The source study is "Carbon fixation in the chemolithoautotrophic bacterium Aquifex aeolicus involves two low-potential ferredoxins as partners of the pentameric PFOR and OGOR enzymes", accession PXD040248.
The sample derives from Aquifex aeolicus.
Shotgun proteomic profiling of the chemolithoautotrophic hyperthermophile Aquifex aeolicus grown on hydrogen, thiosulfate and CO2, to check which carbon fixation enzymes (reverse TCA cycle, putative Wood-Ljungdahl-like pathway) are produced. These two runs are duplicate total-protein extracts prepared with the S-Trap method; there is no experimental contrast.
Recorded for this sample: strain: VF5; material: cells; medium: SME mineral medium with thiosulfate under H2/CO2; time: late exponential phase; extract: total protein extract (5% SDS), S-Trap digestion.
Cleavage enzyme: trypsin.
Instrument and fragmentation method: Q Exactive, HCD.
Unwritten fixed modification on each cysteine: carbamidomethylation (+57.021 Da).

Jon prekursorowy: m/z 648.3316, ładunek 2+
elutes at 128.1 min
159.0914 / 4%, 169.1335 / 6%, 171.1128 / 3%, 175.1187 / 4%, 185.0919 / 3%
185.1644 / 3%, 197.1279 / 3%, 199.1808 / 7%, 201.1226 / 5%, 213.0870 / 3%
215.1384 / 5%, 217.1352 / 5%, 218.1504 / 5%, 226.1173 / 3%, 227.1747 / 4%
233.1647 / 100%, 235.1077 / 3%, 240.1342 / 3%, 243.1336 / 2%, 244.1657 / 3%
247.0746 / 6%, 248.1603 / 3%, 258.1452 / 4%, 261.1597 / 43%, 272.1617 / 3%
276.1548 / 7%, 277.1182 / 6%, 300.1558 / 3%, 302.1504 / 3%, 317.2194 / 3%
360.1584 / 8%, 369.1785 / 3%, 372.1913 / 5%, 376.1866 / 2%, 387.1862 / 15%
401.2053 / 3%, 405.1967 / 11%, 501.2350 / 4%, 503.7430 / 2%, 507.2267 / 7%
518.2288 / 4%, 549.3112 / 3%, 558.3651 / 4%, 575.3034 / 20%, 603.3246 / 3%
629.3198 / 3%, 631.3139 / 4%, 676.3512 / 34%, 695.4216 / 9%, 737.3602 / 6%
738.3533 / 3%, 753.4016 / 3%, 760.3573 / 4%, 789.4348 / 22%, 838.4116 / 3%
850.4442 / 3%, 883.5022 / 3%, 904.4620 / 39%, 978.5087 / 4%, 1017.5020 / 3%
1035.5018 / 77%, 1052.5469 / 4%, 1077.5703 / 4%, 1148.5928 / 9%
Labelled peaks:
276.1548,y2
405.1967,y3
575.3034,y5
676.3512,y6
789.4348,y7
904.4620,y8
1035.5018,y9
1148.5928,y10
261.1597,b2
507.2267,b4
258.1452,y2-H2O
387.1862,y3-H2O
233.1647,a2
171.1128,internal GI
197.1279,internal IT-H2O
215.1384,internal IT
243.1336,internal IE
247.0746,internal MD
272.1617,internal ITG
300.1558,internal GIE
360.1584,internal LMD
401.2053,internal TGIE
Peptide call: FLMDITGIEEK 0.99
Mods: none
Elemental formula: C58H94N12O19S
Intensity explained: 73%
Cleavages seen: 8 of 10
Protein match: Uncharacterized protein (aq_199, O66578)
Position in protein: 147-157
Species: Aquifex aeolicus
Precursor neutral mass: 1294.649 Da
Specificity: one end was not made by the enzyme